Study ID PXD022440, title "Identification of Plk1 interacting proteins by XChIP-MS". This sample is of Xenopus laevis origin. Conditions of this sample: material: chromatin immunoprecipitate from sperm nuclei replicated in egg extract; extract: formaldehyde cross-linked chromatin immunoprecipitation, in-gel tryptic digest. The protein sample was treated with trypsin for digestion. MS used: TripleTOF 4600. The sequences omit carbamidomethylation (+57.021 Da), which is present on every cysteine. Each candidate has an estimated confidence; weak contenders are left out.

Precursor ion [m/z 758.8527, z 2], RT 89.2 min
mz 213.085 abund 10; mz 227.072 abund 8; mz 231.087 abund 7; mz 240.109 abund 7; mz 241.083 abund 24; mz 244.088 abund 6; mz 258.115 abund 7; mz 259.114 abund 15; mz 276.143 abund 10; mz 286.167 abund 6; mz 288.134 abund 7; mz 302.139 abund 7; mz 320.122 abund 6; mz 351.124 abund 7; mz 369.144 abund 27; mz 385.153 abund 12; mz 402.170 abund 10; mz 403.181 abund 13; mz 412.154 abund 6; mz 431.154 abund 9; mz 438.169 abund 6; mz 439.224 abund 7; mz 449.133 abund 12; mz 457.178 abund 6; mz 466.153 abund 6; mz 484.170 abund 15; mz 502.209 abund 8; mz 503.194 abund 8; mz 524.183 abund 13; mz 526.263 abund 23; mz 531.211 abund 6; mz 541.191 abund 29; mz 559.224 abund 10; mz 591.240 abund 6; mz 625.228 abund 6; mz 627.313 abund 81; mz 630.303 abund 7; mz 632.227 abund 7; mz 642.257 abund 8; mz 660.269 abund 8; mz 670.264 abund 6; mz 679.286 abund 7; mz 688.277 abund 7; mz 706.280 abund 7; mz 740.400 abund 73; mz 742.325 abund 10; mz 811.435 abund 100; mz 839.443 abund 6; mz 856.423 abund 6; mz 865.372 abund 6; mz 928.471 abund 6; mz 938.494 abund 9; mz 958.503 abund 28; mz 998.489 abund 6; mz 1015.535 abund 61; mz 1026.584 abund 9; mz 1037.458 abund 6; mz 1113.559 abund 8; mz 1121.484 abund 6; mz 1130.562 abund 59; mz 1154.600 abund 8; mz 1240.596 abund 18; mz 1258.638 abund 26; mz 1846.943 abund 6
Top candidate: EEQDGFAITSYTR
ID confidence: 0.99
Alternative assignments: n/a
Modified residues: none; Elemental formula: C65H97N17O25; Precursor error: +4.4 ppm; Intensity explained: 61%; Backbone bonds with an ion: 9 of 12; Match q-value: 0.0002; Measured neutral mass: 1515.691 Da; Order not shown by the fragments: Y11-R13
Marked peaks:
241.083 b2-H2O
369.144 b3-H2O
439.224 y3
484.170 b4-H2O
526.263 y4
541.191 b5-H2O
627.313 y5
706.280 b6
740.400 y6
811.435 y7
958.503 y8
998.489 y9-NH3
1015.535 y9
1130.562 y10
1240.596 y11-H2O
1258.638 y11